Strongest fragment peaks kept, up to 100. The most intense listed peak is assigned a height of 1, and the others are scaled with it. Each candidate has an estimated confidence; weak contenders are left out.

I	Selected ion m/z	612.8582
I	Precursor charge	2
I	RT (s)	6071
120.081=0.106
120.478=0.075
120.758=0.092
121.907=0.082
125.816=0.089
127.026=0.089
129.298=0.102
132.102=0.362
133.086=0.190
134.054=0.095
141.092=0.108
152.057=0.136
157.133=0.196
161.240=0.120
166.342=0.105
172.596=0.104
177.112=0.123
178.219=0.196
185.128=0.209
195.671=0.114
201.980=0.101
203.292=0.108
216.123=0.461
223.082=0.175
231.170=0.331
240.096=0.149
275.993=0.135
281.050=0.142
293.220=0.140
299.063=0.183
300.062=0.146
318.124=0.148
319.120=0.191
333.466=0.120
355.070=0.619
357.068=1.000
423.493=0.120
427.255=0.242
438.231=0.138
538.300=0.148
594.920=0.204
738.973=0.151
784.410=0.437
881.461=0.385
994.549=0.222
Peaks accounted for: y1 (132.10) | y2 (231.17) | b2 (185.13) | b4 (427.26) | b7 (784.41) | b8 (881.46) | b9 (994.55) | a2 (157.13)
Interpretation: ALLELDEPLVL
How sure: 0.99
Could also be: none
Formula: C57H97N11O18
Calculated mass: 1223.7013 Da
Mass error: +0.4 ppm
Explained intensity: 27%
Backbone bonds with an ion: 6 of 10
Protein: Coagulation factor IX (F9, P00740)
Position in protein: 317-327
Protein's organism: Homo sapiens
Precursor neutral mass: 1223.702 Da
Residues the ladder does not order: A1-L2, L3-E4, L5-E7

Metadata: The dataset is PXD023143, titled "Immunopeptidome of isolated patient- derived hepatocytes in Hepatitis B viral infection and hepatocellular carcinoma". Source species: Homo sapiens. Sample details: extract: HLA-I bound peptides (immunoprecipitation). Protease: none. Acquisition: HCD on Orbitrap Fusion Lumos.